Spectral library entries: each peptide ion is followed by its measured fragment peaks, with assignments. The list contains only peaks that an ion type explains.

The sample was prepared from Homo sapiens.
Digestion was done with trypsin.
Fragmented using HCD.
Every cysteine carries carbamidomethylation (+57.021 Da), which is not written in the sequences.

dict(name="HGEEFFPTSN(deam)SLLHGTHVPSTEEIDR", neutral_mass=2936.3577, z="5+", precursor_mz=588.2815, ms2={110.072: (55, "imm. H"), 120.081: (817, "imm. F"), 157.098: (18, "internal PS-CO"), 171.113: (53, "internal PT-CO"), 175.120: (85, "y1"), 185.093: (30, "internal PS"), 195.089: (38, "b2"), 199.108: (56, "internal PT"), 290.147: (25, "y2"), 296.137: (20, "a3"), 306.121: (26, "b3-H2O"), 324.132: (24, "b3"), 372.682: (15, "y6-H2O²⁺"), 395.206: (18, "internal GTHV"), 401.169: (54, "internal PTSN(deam)"), 403.231: (63, "y3"), 435.164: (31, "b4-H2O"), 453.174: (155, "b4"), 464.724: (20, "y8-H2O²⁺"), 473.729: (252, "y8²⁺"), 532.273: (110, "y4"), 572.249: (75, "a5"), 582.233: (42, "b5-H2O"), 600.243: (1000, "b5"), 661.318: (53, "y5"), 719.317: (58, "a6"), 729.302: (44, "b6-H2O"), 731.029: (80, "y20³⁺"), 747.312: (403, "b6"), 762.366: (72, "y6"), 849.396: (77, "y7"), 895.961: (39, "y16²⁺"), 946.451: (382, "y8"), 953.473: (24, "y17²⁺"), 996.993: (43, "y18²⁺"), 1045.515: (20, "y9")})
Conf.: 99%

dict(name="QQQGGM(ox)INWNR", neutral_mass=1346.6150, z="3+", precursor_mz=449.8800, ms2={158.092: (76, "y1-NH3"), 159.091: (110, "imm. W"), 175.119: (230, "y1"), 240.097: (252, "b2-NH3"), 272.136: (125, "y2-NH3"), 289.161: (153, "y2"), 424.192: (137, "b4-H2O"), 475.242: (1000, "y3"), 481.215: (190, "b5-H2O"), 482.201: (184, "b5-NH3"), 499.226: (438, "b5"), 582.264: (137, "b6-CH4SO"), 589.284: (815, "y4"), 628.249: (223, "b6-H2O"), 702.368: (151, "y5")})
Conf.: 99%

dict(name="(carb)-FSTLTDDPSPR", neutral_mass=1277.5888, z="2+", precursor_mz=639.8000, ms2={120.081: (310, "imm. F"), 157.097: (28, "internal PS-CO"), 163.087: (251, "a1"), 175.119: (28, "y1"), 185.092: (33, "internal PS"), 187.145: (59, "internal TL-CO"), 191.082: (174, "b1"), 215.140: (31, "internal TL"), 231.060: (25, "internal DD"), 260.103: (141, "b2-H2O"), 272.169: (45, "y2"), 359.200: (34, "y3"), 361.150: (219, "b3-H2O"), 456.255: (1000, "y4"), 492.241: (160, "b4"), 571.285: (57, "y5"), 686.310: (76, "y6"), 787.359: (649, "y7"), 900.434: (201, "y8"), 1001.474: (126, "y9"), 1088.519: (191, "y10")})
Conf.: 99%